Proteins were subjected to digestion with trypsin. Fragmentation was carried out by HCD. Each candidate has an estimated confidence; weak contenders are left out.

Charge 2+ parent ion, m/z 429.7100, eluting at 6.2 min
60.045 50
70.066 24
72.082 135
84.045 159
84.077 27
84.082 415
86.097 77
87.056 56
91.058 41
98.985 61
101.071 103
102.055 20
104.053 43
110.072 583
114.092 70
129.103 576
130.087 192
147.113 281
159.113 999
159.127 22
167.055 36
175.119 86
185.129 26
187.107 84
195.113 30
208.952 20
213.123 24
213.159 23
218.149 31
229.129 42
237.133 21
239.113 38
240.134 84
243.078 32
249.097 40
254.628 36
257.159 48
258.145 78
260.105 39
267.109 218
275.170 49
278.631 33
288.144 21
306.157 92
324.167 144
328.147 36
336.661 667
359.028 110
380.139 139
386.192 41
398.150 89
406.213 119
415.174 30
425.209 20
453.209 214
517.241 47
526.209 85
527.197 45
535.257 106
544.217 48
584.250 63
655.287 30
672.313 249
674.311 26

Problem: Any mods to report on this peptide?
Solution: No, there is none to report.

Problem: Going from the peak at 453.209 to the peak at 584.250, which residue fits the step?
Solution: Subtraction gives 131.041, which matches the residue mass of methionine (M) (131.040).

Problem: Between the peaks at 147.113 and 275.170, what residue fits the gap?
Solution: The match is glutamine (Q): gap 128.057, residue mass 128.059.

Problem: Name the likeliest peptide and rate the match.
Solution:
#1 SVHEMQK (prob. 0.99)

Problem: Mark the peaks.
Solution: {"60.045": "a1", "72.082": "immonium V", "84.045": "immonium E-H2O", "84.082": "immonium K-NH3", "101.071": "immonium Q", "102.055": "immonium E", "104.053": "immonium M", "110.072": "immonium H", "129.103": "y1-H2O", "130.087": "y1-NH3", "147.113": "y1", "159.113": "a2", "187.107": "b2", "237.133": "internal-VH", "239.113": "internal-HE-CO", "249.097": "internal-HE-H2O", "257.159": "y2-H2O", "258.145": "y2-NH3", "260.105": "internal-MQ", "267.109": "internal-HE", "275.170": "y2", "306.157": "b3-H2O", "324.167": "b3", "328.147": "y5-NH3 2+", "336.661": "y5 2+", "380.139": "internal-HEM-H2O", "386.192": "y6 2+", "398.150": "internal-HEM", "406.213": "y3", "453.209": "b4", "517.241": "y4-H2O", "526.209": "internal-HEMQ", "535.257": "y4", "584.250": "b5", "655.287": "y5-NH3", "672.313": "y5"}

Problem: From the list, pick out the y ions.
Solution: y1, y2, y3, y4, y5 and y6.

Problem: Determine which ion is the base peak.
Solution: The peak at m/z 159.113 is a2: the first 2 residues (SV), charge 1+, minus CO.

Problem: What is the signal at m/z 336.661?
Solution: What appears at m/z 336.661 is y5 2+, namely the last 5 residues (HEMQK), charge 2+.